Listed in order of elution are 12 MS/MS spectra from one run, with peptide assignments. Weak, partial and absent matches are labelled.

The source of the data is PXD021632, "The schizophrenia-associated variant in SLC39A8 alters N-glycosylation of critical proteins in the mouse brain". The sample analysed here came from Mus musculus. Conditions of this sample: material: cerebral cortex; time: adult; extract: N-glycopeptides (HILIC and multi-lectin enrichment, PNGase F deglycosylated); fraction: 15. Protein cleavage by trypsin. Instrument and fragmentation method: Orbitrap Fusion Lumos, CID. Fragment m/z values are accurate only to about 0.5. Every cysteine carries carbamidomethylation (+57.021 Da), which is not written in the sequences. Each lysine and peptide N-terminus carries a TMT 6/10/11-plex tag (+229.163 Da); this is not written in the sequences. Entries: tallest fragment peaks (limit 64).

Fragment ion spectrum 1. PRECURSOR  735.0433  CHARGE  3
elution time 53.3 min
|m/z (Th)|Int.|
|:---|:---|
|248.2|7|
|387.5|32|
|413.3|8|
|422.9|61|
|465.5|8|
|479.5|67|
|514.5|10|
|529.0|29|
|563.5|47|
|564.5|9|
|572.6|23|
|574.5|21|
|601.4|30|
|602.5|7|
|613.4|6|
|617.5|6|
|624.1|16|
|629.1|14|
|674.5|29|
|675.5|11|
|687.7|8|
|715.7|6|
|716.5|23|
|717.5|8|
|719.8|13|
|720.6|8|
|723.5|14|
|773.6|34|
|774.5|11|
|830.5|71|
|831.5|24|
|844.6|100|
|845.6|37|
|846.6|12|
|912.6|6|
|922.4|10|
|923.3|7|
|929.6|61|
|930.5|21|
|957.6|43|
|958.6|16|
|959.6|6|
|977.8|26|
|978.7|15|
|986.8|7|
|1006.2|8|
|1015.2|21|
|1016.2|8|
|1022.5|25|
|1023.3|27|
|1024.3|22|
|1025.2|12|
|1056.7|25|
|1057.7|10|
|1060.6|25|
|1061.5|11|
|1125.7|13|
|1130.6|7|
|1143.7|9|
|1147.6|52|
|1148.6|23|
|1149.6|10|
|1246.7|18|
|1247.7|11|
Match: CNLGVAIVSMVNN(+0.98)STTHR (0.90); CNLGVAIVSMVN(+0.98)NSTTHR (0.05)
Elemental formula: C88[13C]4H156N27[15N]O30S2 | Explained intensity: 77% | Backbone bonds with an ion: 14 of 17 | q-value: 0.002
Interpreted peaks (first sequence): 844.6 = b6, 830.5 = y7, 479.5 = b7²⁺, 422.9 = b6²⁺, 929.6 = y8, 1147.6 = y10, 563.5 = b9-H2O²⁺, 957.6 = b7, 773.6 = b5, 387.5 = b5²⁺, 601.4 = y5, 674.5 = b4, 1056.7 = b8, 1060.6 = y9, 831.5 = y7 iso1, 1148.6 = y10 iso1, 572.6 = b9²⁺, 716.5 = y6, 574.5 = y10²⁺, 930.5 = y8 iso1, 1015.2 = b17²⁺, 1246.7 = y11, 958.6 = b7 iso1, 624.1 = y11²⁺, 629.1 = b10-H2O²⁺, 1125.7 = b9-H2O, 774.5 = b5 iso1, 1061.5 = y9 iso1, 1247.7 = y11 iso1, 675.5 = b4 iso1, 514.5 = y4, 1057.7 = b8 iso1, 1143.7 = b9, 465.5 = y8²⁺, 413.3 = y3, 1006.2 = b17-H2O²⁺, 717.5 = y6 iso1, 687.7 = b11²⁺, 1130.6 = y10-NH3, 602.5 = y5 iso1, 617.5 = b3, 912.6 = y8-NH3

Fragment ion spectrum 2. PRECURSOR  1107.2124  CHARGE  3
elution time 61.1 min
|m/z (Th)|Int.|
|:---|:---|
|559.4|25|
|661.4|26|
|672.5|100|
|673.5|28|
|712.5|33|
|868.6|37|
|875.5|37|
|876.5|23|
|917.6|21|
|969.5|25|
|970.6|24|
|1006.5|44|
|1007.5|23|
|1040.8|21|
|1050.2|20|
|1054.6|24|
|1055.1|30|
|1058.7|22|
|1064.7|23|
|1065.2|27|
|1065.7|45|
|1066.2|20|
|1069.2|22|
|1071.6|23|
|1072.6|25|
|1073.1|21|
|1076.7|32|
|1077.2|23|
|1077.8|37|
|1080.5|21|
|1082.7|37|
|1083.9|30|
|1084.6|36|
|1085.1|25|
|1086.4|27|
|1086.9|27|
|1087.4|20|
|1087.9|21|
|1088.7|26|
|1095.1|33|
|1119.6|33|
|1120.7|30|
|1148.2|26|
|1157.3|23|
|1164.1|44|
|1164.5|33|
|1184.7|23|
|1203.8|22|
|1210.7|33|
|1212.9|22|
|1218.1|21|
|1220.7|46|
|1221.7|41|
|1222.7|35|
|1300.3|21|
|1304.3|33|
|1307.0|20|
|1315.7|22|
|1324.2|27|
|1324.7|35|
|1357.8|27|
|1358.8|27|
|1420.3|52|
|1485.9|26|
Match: ESLLPVTLQCN(+0.98)LTSSSHTLMYSYWTR at M+2 (0.85); ESLLPVTLQCNLTSSSHTLMYSYWTR at M+3 (0.05)
Elemental formula: C144[13C]4H230N35[15N]O46S2 | Explained intensity: 37% | Backbone bonds with an ion: 13 of 25
Interpreted peaks (first sequence): 672.5 = b4, 1220.7 = y9, 1006.5 = y7, 1221.7 = y9 iso1, 1082.7 = b8, 875.5 = y6, 868.6 = b6, 1210.7 = b9, 712.5 = y5, 1119.6 = y8, 673.5 = b4 iso1, 1358.8 = y10 iso1, 1357.8 = y10, 1485.9 = b11, 969.5 = b7, 559.4 = b3, 1054.6 = y17²⁺, 1007.5 = y7 iso1, 876.5 = y6 iso1, 1064.7 = b8-H2O

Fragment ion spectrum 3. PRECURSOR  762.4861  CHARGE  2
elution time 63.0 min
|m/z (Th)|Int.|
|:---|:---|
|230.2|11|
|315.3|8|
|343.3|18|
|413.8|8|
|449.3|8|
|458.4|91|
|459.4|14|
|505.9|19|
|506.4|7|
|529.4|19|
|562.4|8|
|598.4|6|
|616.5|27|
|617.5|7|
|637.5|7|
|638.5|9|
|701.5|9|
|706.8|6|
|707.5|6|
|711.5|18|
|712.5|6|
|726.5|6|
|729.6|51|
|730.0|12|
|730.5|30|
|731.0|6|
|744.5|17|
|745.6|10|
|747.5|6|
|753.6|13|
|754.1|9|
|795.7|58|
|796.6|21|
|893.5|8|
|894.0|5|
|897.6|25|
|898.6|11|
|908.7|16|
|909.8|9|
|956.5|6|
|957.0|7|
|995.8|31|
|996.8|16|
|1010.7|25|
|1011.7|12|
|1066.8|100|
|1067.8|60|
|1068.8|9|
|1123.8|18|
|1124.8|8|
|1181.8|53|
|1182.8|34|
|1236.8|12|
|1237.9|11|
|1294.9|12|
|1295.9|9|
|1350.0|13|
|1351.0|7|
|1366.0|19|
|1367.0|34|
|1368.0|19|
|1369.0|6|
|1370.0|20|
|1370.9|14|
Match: LN(+0.98)ASLPALLLIR (0.99)
Elemental formula: C68[13C]4H127N16[15N]O18 | Explained intensity: 70% | Backbone bonds with an ion: 10 of 11 | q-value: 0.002
Interpreted peaks: 1066.8 = y10, 458.4 = b2, 1067.8 = y10 iso1, 795.7 = y7, 1181.8 = y11, 729.6 = b5, 1182.8 = y11 iso1, 995.8 = y9, 616.5 = b4, 1010.7 = b8, 897.6 = b7, 796.6 = y7 iso1, 529.4 = b3, 711.5 = b5-H2O, 1123.8 = b9, 343.3 = b1, 908.7 = y8, 996.8 = y9 iso1, 459.4 = b2 iso1, 753.6 = precursor-H2O²⁺, 1350.0 = b11, 1236.8 = b10, 1011.7 = b8 iso1, 1237.9 = b10 iso1, 898.6 = b7 iso1, 701.5 = a5, 909.8 = y8 iso1, 315.3 = a1, 1124.8 = b9 iso1, 617.5 = b4 iso1, 1351.0 = b11 iso1, 598.4 = b4-H2O

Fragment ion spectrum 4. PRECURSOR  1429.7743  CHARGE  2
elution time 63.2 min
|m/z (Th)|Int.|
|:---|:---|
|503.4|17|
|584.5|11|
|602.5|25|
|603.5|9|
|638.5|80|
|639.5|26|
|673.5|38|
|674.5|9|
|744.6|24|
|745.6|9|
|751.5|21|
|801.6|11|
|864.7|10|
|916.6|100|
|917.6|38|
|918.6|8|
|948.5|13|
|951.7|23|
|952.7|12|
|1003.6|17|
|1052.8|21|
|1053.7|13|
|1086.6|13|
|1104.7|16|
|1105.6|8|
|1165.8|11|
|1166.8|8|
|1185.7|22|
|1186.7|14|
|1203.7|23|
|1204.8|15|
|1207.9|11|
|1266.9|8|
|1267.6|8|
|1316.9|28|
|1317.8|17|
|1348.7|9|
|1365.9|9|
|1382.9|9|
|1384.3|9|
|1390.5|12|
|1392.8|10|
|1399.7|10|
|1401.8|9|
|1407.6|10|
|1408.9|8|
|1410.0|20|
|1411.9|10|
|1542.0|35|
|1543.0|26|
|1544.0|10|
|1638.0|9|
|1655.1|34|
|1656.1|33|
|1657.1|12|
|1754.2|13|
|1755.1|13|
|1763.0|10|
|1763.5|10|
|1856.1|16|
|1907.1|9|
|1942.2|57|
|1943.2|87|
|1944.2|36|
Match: SVSVAAGDSTVLN(+0.98)CTLTSLLPVGPIR at M+1 (0.90)
Elemental formula: C121[13C]4H214N31[15N]O41S | Explained intensity: 73% | Backbone bonds with an ion: 17 of 25
Interpreted peaks: 916.6 = b8, 638.5 = y6, 1942.2 = y18, 673.5 = b5, 917.6 = b8 iso1, 1542.0 = y14, 1655.1 = y15, 1656.1 = y15 iso1, 1316.9 = b12, 1543.0 = y14 iso1, 639.5 = y6 iso1, 602.5 = b4, 744.6 = b6, 951.7 = y9, 1203.7 = b11, 1185.7 = b11-H2O, 1052.8 = y10, 751.5 = y7, 1317.8 = b12 iso1, 503.4 = b3, 1003.6 = b9, 1104.7 = b10, 1204.8 = b11 iso1, 1186.7 = b11-H2O iso1, 1754.2 = y16, 1086.6 = b10-H2O, 1755.1 = y16 iso1, 1053.7 = y10 iso1, 952.7 = y9 iso1, 584.5 = b4-H2O, 1165.8 = y11, 801.6 = b7, 864.7 = y8, 1638.0 = y15-NH3, 745.6 = b6 iso1, 1907.1 = b17, 674.5 = b5 iso1, 603.5 = b4 iso1, 1266.9 = y12, 1105.6 = b10 iso1, 1166.8 = y11 iso1, 1408.9 = y13-H2O

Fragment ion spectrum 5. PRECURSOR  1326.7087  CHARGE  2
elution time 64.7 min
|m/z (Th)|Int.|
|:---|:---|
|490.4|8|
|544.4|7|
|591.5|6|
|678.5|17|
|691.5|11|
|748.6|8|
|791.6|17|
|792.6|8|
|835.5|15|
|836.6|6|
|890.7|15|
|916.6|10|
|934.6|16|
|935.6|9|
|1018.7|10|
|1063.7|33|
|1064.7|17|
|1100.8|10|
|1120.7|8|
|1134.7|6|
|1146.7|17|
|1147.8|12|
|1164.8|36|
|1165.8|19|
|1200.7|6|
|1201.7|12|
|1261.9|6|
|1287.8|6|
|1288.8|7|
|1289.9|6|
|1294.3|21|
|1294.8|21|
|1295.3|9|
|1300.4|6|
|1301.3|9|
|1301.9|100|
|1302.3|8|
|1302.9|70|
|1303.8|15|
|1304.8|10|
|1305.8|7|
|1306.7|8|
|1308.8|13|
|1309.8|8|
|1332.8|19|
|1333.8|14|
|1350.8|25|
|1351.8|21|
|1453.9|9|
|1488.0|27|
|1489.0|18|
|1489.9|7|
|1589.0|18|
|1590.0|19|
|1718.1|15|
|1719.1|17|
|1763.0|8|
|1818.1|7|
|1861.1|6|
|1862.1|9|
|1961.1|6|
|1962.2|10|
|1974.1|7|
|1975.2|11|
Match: NSLFGSVETWPWQVLSTGGK at M+1 (0.95)
Elemental formula: C117[13C]8H189N27[15N]2O34 | Explained intensity: 64% | Backbone bonds with an ion: 14 of 19 | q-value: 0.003
Interpreted peaks: 1301.9 = y10, 1164.8 = b9, 1063.7 = b8, 1488.0 = y11, 1350.8 = b10, 1351.8 = b10 iso1, 1590.0 = y12 iso1, 1165.8 = b9 iso1, 1332.8 = b10-H2O, 1589.0 = y12, 1489.0 = y11 iso1, 1146.7 = b9-H2O, 678.5 = y5, 1064.7 = b8 iso1, 1719.1 = y13 iso1, 791.6 = y6, 934.6 = b7, 835.5 = b6, 1718.1 = y13, 890.7 = y7, 1333.8 = b10-H2O iso1, 691.5 = b4, 1962.2 = y16 iso1, 916.6 = b7-H2O, 1018.7 = y8, 935.6 = b7 iso1, 748.6 = b5, 792.6 = y6 iso1, 490.4 = y3, 544.4 = b3, 1974.1 = b15, 1961.1 = y16, 591.5 = y4, 836.6 = b6 iso1, 1861.1 = b14

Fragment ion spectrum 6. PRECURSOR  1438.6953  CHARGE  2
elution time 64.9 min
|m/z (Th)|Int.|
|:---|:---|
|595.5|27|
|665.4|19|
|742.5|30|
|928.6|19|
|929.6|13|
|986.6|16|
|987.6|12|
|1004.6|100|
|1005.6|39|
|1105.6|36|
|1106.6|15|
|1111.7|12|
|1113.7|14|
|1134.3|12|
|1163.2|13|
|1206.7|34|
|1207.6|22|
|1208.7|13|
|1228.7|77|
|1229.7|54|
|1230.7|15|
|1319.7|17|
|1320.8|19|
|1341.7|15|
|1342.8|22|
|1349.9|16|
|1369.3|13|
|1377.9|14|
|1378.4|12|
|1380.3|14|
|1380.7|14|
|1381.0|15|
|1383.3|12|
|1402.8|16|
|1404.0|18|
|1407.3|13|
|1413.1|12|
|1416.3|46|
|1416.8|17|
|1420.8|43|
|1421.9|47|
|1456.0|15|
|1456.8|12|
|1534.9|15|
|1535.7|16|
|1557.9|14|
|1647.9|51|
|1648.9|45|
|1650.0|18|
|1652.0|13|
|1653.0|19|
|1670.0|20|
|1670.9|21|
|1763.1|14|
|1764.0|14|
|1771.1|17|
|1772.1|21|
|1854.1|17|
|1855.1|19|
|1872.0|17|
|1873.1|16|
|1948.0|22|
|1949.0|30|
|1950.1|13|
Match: FFAFWGQDLNTLTTPLECGGESR at M+1 (0.60); FFAFWGQDLN(+0.98)TLTTPLECGGESR (0.35)
Interpreted peaks (first sequence): 1004.6 = y9, 1228.7 = b8, 1229.7 = b8 iso1, 1647.9 = y15, 1421.9 = y13 iso1, 1648.9 = y15 iso1, 1420.8 = y13, 1005.6 = y9 iso1, 1105.6 = y10, 1206.7 = y11, 742.5 = b4, 1949.0 = y18 iso1, 595.5 = b3, 1207.6 = y11 iso1, 1948.0 = y18, 1670.9 = b12 iso1, 1772.1 = b13 iso1, 1670.0 = b12, 928.6 = b5, 665.4 = y6, 1653.0 = b12-NH3, 1854.1 = b14-H2O, 1872.0 = b14, 1319.7 = y12, 1771.1 = b13, 1873.1 = b14 iso1, 986.6 = y9-H2O, 1535.7 = y14 iso1, 1456.0 = b10, 1341.7 = b9, 1534.9 = y14, 1106.6 = y10 iso1, 1113.7 = b7, 1652.0 = b12-H2O, 929.6 = b5 iso1, 1456.8 = b10 iso1, 987.6 = y9-H2O iso1

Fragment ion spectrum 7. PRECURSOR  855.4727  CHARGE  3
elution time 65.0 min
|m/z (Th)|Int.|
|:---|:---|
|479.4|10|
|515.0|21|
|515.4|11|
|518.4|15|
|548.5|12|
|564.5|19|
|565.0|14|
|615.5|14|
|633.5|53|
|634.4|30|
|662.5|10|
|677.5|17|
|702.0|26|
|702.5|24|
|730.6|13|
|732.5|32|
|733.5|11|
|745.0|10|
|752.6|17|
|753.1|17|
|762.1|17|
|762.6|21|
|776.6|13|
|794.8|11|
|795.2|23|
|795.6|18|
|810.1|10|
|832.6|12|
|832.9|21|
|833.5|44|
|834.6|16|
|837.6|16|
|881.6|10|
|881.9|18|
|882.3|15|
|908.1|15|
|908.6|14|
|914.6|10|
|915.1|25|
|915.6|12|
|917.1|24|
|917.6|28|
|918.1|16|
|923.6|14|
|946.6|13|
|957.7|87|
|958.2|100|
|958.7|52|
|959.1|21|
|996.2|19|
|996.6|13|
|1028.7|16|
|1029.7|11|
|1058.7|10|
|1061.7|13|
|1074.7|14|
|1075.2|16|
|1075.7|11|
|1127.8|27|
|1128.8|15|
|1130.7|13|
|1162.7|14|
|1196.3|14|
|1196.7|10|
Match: YLQPLLAVQFTN(+0.98)LTVDTEIR (0.98)
Elemental formula: C115[13C]4H191N26[15N]O35 | Explained intensity: 36% | Backbone bonds with an ion: 11 of 19 | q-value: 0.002
Interpreted peaks: 957.7 = b6, 633.5 = y5, 833.5 = y7, 732.5 = y6, 1127.8 = b8, 702.0 = b10²⁺, 917.1 = b14²⁺, 752.6 = b11²⁺, 834.6 = y7 iso1, 1028.7 = b7, 1128.8 = b8 iso1, 518.4 = y4, 1074.7 = b17²⁺, 1162.7 = y10, 1061.7 = y9, 946.6 = y8, 1029.7 = b7 iso1, 733.5 = y6 iso1, 810.1 = b12²⁺

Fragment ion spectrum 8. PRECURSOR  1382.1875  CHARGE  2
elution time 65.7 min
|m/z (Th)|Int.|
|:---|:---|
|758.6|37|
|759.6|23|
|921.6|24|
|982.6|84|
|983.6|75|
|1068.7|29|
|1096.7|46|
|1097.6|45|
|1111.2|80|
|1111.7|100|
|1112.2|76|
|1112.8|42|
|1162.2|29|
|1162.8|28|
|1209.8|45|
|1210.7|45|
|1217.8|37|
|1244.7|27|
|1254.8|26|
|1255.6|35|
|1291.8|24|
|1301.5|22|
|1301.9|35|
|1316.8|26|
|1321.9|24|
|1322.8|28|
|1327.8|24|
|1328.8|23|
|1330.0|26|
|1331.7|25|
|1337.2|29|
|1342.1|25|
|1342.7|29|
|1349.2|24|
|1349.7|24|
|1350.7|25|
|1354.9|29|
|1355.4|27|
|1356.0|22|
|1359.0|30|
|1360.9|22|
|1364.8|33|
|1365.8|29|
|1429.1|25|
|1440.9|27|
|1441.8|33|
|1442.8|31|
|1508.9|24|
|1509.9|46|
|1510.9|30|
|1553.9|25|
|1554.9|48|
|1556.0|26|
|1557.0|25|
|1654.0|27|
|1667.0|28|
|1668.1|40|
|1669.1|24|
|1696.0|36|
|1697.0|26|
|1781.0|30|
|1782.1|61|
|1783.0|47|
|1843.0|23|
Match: TQAVEYFGEWILNPSNYAFQR at M+1 (0.45); TQAVEYFGEWILN(+0.98)PSNYAFQR (0.30); TQAVEYFGEWILNPSN(+0.98)YAFQR (0.10); other (0.15)
Interpreted peaks (first sequence): 982.6 = y8, 1096.7 = y9, 1209.8 = y10, 758.6 = b5, 1781.0 = b13, 1068.7 = b7, 1667.0 = b12, 1322.8 = y11, 1440.9 = b10, 1254.8 = b9, 1553.9 = b11, 1508.9 = y12, 921.6 = b6, 759.6 = b5 iso1

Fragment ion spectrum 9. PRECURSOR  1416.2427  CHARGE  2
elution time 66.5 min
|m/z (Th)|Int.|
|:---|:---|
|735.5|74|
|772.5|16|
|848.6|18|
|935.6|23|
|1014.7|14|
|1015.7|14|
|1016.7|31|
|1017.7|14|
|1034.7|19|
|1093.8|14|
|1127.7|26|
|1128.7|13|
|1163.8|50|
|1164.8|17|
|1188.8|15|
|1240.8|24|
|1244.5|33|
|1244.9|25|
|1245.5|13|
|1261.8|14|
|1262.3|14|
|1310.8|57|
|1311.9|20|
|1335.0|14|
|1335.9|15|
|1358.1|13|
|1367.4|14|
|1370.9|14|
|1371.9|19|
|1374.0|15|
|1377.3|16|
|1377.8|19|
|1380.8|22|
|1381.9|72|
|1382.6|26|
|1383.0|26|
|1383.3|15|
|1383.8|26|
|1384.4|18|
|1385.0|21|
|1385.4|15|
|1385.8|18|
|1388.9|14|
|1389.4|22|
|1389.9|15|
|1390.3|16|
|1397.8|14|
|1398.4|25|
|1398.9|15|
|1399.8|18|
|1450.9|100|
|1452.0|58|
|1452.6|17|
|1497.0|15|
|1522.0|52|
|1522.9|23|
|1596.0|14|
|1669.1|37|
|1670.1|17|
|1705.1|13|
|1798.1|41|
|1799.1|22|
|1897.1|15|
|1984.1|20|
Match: ATAFN(+0.98)LSVEFAPIILLESHCAAAR (0.80); other (0.20)
Interpreted peaks: 1450.9 = y13, 735.5 = b5, 1381.9 = b11, 1452.0 = y13 iso1, 1310.8 = b10, 1522.0 = y14, 1163.8 = b9, 1798.1 = y16, 1669.1 = y15, 1016.7 = b8-H2O, 1127.7 = y10, 1240.8 = y11, 1522.9 = y14 iso1, 935.6 = b7, 1799.1 = y16 iso1, 1311.9 = b10 iso1, 1984.1 = y18, 1034.7 = b8, 848.6 = b6, 1164.8 = b9 iso1, 1670.1 = y15 iso1, 772.5 = y7, 1897.1 = y17, 1014.7 = y9, 1705.1 = b14, 1128.7 = y10 iso1

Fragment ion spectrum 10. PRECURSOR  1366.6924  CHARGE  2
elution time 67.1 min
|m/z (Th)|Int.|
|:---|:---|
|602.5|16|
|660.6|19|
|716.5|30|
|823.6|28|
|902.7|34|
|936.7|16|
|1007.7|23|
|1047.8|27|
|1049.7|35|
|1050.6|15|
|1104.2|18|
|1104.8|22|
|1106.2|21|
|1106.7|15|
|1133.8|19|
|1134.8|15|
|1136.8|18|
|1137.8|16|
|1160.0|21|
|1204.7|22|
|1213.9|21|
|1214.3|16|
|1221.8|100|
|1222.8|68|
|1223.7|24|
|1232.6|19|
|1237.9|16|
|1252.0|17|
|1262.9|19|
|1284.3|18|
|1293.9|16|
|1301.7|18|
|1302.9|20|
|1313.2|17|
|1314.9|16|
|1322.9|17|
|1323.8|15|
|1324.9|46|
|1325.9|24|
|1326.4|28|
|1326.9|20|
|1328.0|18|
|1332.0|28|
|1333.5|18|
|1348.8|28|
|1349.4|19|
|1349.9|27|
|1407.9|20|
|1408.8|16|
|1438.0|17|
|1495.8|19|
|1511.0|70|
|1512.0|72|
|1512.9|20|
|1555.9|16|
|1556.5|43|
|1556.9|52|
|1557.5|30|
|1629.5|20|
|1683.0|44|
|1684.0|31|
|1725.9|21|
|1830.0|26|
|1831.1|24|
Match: CVLNWFGDWSTEALYQVGK at M+1 (0.95)
Elemental formula: C121[13C]8H189N27[15N]2O34S | Explained intensity: 51% | Backbone bonds with an ion: 13 of 18 | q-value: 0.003
Interpreted peaks: 1221.8 = b8, 1512.0 = y11 iso1, 1511.0 = y11, 1222.8 = b8 iso1, 1324.9 = y10, 1683.0 = y13, 1049.7 = b6, 902.7 = b5, 1684.0 = y13 iso1, 716.5 = b4, 823.6 = y5, 1830.0 = y14, 1325.9 = y10 iso1, 1831.1 = y14 iso1, 1007.7 = y7, 1204.7 = b8-NH3, 1407.9 = b9, 660.6 = y4, 1136.8 = y8, 936.7 = y6, 602.5 = b3, 1137.8 = y8 iso1, 1237.9 = y9, 1408.8 = b9 iso1, 1106.7 = b7, 1050.6 = b6 iso1

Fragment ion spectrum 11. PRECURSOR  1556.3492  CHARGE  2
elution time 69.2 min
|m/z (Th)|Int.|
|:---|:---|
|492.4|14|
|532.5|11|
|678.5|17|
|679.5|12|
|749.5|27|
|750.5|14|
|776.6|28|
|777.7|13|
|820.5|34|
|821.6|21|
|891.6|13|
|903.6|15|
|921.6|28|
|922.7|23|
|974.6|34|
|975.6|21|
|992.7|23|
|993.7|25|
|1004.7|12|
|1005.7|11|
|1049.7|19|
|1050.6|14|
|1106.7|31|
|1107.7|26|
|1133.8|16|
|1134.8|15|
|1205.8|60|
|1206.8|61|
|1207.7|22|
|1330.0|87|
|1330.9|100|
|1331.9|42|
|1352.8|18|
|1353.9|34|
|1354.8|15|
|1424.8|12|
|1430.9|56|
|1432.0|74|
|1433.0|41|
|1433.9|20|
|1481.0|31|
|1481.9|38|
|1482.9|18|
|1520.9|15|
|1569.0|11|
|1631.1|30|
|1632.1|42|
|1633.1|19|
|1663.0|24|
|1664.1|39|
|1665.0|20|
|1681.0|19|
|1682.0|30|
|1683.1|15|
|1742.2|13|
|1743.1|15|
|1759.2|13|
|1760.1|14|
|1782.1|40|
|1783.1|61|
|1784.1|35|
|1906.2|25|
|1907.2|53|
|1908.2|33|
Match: YVWAATAGGVFQSITPVEIDMIVGK at M+1 (0.90); YVWAATAGGVFQ(+0.98)SITPVEIDMIVGK (0.10)
Elemental formula: C139[13C]8H230N30[15N]2O39S | Explained intensity: 47% | Backbone bonds with an ion: 18 of 24 | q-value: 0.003
Interpreted peaks (first sequence): 1330.0 = y10, 1205.8 = b10, 1430.9 = y11, 1782.1 = b15, 974.6 = b7-H2O, 820.5 = b5, 1481.0 = b12, 1106.7 = b9, 1631.1 = y13, 776.6 = y5, 921.6 = b6, 749.5 = b4, 1107.7 = b9 iso1, 1906.2 = y15, 1663.0 = b14-H2O, 992.7 = b7, 975.6 = b7-H2O iso1, 821.6 = b5 iso1, 1049.7 = b8, 1681.0 = b14, 1352.8 = b11, 678.5 = b3, 1133.8 = y8, 903.6 = b6-H2O, 750.5 = b4 iso1, 1760.1 = y14 iso1, 492.4 = b2, 1050.6 = b8 iso1, 891.6 = y6, 777.7 = y5 iso1, 1759.2 = y14, 1004.7 = y7, 532.5 = y3

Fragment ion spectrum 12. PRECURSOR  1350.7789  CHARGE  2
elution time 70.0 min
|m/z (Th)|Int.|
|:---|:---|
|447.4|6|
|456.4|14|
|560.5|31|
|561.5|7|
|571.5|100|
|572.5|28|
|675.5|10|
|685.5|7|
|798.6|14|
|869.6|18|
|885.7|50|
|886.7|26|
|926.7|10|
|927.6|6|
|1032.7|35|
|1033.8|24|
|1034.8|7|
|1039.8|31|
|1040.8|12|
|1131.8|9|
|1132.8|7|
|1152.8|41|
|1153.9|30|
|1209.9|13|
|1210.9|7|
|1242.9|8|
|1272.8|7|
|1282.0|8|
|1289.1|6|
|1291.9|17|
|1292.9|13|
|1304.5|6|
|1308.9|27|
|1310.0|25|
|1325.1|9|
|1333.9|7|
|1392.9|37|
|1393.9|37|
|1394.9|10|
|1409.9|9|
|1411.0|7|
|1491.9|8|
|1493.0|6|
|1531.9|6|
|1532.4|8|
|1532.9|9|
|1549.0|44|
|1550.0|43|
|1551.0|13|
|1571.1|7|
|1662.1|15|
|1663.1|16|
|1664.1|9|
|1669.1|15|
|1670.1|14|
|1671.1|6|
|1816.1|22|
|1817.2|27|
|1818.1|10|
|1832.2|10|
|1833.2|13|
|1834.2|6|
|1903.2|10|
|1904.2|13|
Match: LIN(+0.98)GGIAGLIGVTCVFPIDLAK (0.95)
Elemental formula: C119[13C]8H212N26[15N]2O33S | Explained intensity: 88% | Backbone bonds with an ion: 17 of 21 | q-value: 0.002
Interpreted peaks: 571.5 = b3, 885.7 = y6, 1549.0 = y12, 1550.0 = y12 iso1, 1152.8 = b10, 1392.9 = y10, 1393.9 = y10 iso1, 1032.7 = y7, 560.5 = y3, 1039.8 = b9, 1153.9 = b10 iso1, 572.5 = b3 iso1, 1308.9 = b12, 1817.2 = b16 iso1, 886.7 = y6 iso1, 1310.0 = b12 iso1, 1033.8 = y7 iso1, 1816.1 = b16, 869.6 = b7, 1291.9 = y9, 1663.1 = y13 iso1, 1662.1 = y13, 1669.1 = b15, 456.4 = b2, 798.6 = b6, 1670.1 = b15 iso1, 1833.2 = y15 iso1, 1904.2 = y16 iso1, 1209.9 = b11, 1292.9 = y9 iso1, 1040.8 = b9 iso1, 926.7 = b8, 675.5 = y4, 1832.2 = y15, 1903.2 = y16, 1409.9 = b13, 1131.8 = y8, 1491.9 = y11, 1210.9 = b11 iso1, 561.5 = y3 iso1, 1132.8 = y8 iso1, 1411.0 = b13 iso1, 685.5 = b5, 1531.9 = y12-NH3, 1493.0 = y11 iso1, 447.4 = y2, 927.6 = b8 iso1